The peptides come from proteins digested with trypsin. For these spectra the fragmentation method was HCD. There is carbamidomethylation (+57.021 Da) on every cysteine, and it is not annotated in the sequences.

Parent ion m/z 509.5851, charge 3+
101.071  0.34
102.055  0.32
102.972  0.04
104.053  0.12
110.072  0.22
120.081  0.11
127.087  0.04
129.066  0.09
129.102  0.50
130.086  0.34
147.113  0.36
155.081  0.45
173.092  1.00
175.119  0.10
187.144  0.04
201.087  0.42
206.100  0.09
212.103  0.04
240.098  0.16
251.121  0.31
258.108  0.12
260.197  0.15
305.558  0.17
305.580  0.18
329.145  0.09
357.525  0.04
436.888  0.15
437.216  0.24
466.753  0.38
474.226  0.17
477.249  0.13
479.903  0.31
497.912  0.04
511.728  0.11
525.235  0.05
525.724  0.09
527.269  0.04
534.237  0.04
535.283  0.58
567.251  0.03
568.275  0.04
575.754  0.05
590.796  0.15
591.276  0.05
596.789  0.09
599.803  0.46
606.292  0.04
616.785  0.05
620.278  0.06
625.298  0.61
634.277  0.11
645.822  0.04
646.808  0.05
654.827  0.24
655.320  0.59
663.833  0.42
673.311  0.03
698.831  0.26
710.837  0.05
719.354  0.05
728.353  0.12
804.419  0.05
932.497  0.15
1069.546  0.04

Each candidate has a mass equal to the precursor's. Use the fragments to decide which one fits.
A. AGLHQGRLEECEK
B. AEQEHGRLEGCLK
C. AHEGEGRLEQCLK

Candidate B, AEQEHGRLEGCLK. Looking at matched b and y ions, we get 3 for A, 13 for B and 4 for C.

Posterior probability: 0.99
Identified fragments:
y1	147.113
y2	260.197
y4	477.249
y5	606.292
y8	932.497
y8²⁺	466.753
y9²⁺	535.283
y10²⁺	599.803
y11²⁺	663.833
y12²⁺	728.353
b2	201.087
b3	329.145
b11²⁺	634.277
y1-H2O	129.102
y1-NH3	130.086
y10-H2O²⁺	590.796
y11-H2O²⁺	654.827
y11-NH3²⁺	655.320
a2	173.092
int(EQ-H2O)	240.098
int(EQ)	258.108
immonium Q	101.071
immonium E	102.055
immonium H	110.072